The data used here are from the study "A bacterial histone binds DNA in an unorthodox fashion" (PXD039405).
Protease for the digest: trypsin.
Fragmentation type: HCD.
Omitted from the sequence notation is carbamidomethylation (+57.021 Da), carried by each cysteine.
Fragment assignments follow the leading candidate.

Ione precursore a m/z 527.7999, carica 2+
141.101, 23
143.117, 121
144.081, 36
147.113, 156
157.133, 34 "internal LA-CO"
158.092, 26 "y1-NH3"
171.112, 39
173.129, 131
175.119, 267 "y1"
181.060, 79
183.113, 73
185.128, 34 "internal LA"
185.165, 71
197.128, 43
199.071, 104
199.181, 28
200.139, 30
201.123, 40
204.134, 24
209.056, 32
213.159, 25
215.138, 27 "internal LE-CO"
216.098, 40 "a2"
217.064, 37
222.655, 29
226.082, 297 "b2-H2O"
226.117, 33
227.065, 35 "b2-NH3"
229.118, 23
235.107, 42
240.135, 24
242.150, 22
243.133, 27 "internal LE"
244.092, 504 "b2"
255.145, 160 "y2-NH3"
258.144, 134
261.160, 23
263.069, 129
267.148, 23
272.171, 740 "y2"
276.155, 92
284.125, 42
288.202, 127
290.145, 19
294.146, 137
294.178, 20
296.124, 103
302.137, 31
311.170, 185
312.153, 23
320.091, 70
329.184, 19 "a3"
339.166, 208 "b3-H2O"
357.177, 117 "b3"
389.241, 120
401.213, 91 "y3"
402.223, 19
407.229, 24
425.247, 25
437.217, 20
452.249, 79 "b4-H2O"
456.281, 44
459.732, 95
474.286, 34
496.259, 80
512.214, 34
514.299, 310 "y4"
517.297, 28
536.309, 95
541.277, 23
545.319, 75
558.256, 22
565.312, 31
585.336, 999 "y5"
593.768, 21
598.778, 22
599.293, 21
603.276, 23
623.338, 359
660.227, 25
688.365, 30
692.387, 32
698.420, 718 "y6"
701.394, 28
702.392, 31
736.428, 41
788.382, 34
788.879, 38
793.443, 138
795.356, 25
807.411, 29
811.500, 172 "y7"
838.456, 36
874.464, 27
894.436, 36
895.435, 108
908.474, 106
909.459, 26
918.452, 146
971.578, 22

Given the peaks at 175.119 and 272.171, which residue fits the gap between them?
Spacing 97.052 -> proline (P), residue mass 97.053.

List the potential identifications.
ENILALEPR, 0.99

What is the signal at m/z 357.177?
For m/z 357.177, the assignment is b3: the first 3 residues (ENI), charge 1+.

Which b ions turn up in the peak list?
b2 and b3.